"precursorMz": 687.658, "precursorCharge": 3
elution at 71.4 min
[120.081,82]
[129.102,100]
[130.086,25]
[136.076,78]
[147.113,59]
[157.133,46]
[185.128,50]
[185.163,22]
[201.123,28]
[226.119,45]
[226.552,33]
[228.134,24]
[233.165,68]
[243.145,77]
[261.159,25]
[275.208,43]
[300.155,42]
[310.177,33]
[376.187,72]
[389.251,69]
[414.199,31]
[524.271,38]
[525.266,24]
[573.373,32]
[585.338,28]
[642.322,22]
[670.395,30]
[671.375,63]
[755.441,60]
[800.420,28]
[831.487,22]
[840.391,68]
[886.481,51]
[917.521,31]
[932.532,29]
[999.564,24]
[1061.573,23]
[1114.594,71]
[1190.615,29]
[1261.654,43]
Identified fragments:
- 147.113: y1 +K
- 310.177: y2 +Y
- 524.271: y4 +VD
- 840.391: y7 +GC[Carbamidomethyl]V
- 642.322: b5
- 129.102: y1-H2O
- 130.086: y1-NH3
- 136.076: Y immonium
Shortlist:
  ELHYVSYSEIGC[Carbamidomethyl]VVDYK, probability 90%
Chemical formula: C93H137N21O30S
Theoretical neutral mass: 2059.9561 Da
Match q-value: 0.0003
Source protein: Phosphoglucosamine mutase (glmM, H9UDB5)
Position in protein: 125-141
Precursor neutral mass: 2059.952 Da
Order taken from the database: E1-V5, S6-I10, G11-V13, V14-D15

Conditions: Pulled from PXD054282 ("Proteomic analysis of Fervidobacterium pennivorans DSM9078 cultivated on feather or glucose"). The biological source of the sample is Fervidobacterium pennivorans DSM 9078. Recorded for this sample: strain: DSM 9078; genome: CP003260. The digest was prepared with trypsin. Spectra from Orbitrap Exploris 480.